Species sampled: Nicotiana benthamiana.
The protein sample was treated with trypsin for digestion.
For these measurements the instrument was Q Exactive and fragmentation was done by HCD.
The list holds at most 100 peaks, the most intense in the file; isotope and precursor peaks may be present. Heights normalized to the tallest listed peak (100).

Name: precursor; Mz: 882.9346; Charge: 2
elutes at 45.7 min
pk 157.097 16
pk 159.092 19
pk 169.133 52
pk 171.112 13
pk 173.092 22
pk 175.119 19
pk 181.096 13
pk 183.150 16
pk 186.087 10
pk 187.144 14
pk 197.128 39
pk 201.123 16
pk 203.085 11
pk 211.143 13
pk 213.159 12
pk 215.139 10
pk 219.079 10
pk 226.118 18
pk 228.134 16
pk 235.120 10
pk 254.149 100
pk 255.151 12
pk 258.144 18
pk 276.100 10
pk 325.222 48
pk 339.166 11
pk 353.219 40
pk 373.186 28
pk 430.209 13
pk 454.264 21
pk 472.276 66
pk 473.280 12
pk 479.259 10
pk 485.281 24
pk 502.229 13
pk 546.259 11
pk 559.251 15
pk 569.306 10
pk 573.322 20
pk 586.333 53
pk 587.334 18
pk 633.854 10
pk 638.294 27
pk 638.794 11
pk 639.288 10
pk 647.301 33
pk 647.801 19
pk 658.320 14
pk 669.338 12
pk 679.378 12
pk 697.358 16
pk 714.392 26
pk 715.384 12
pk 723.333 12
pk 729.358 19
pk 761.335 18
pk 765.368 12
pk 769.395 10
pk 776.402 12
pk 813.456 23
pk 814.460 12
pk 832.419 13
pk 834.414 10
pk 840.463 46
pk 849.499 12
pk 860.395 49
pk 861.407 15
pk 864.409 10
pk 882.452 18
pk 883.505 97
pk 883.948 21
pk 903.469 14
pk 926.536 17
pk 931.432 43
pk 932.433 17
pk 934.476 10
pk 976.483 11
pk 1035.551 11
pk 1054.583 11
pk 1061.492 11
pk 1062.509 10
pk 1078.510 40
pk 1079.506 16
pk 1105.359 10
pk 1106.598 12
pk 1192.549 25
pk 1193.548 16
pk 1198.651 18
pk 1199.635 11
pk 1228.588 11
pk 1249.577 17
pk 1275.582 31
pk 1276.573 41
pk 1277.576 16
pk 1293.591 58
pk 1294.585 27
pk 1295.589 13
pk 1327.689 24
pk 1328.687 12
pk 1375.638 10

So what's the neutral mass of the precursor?
1763.855 Da, obtained as 2 × (m/z − 1.00728).

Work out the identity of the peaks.
- internal-PVG, 254.149
- y5+, 472.276
- b12+, 1293.591
- b8+, 860.395
- b9+, 931.432
- b12-NH3+, 1276.573
- internal-PVGV, 353.219
- b10+, 1078.510
- b12-H2O+, 1275.582
- internal-PFQ, 373.186
- b12+ iso1, 1294.585
- b11+, 1192.549
- y5-H2O+, 454.264
- y6+, 573.322
- b7+, 761.335
- internal-AGP, 226.118
- y3-H2O+, 258.144
- b9+ iso1, 932.433
- b12-NH3+ iso1, 1277.576
- b10+ iso1, 1079.506
- y2-H2O+, 201.123
- b11+ iso1, 1193.548
- internal-GPFQ, 430.209
- b12+ iso2, 1295.589
- internal-PFQE, 502.229
- y5+ iso1, 473.280
- internal-PVG iso1, 255.151
- b2+, 203.085

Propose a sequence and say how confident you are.
MAGPFQEVAFNTPVGVT (confident, 99%)

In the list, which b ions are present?
b2, b7, b8, b9, b10, b11 and b12.

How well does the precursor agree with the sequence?
Expected m/z 882.9349; deviation -0.3 ppm.

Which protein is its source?
Peptidyl-prolyl cis-trans isomerase (LOC104233202, A0A1U7X1Z4, Nicotiana sylvestris), residues 109 to 125.

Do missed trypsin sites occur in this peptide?
None.